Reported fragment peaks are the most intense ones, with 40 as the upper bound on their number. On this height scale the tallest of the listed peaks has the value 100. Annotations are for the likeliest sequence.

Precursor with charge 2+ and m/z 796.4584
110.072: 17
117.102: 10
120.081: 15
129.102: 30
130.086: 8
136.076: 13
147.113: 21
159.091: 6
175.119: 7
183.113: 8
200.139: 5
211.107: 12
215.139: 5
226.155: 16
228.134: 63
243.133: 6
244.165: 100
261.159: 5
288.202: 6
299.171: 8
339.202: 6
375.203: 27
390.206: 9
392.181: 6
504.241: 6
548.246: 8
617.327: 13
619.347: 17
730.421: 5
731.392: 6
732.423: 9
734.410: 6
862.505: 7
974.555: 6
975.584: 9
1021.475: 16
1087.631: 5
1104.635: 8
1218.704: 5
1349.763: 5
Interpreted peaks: 147.113 is y1 +K, 244.165 is y2 +P, 734.410 is y6, 862.505 is y7 +K, 975.584 is y8 +I, 1104.635 is y9 +E, 228.134 is b2 +LN, 375.203 is b3 +F, 617.327 is b5 +LE, 730.421 is b6 +I, 129.102 is y1-H2O, 130.086 is y1-NH3, 226.155 is y2-H2O, 731.392 is y12-NH3(2+), 211.107 is b2-NH3, 200.139 is a2, 215.139 is int. LE-CO, 243.133 is int. LE, 261.159 is int. FL, 392.181 is int. VEY, 504.241 is int. NFLE, 120.081 is imm(F), 136.076 is imm(Y)
Call: LNFLEIKVEYVPK
Probability correct: 99%
Theoretical neutral mass: 1590.9021 Da | Bond coverage: 8 of 12 | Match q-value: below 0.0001 | Protein match: Myosin-binding protein C, fast-type (Mybpc2, Q5XKE0) | Taxon: Mus musculus | Precursor neutral mass: 1590.902 Da

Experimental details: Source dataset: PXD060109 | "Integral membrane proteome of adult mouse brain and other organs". The analysed material came from Mus musculus. The protease here was trypsin.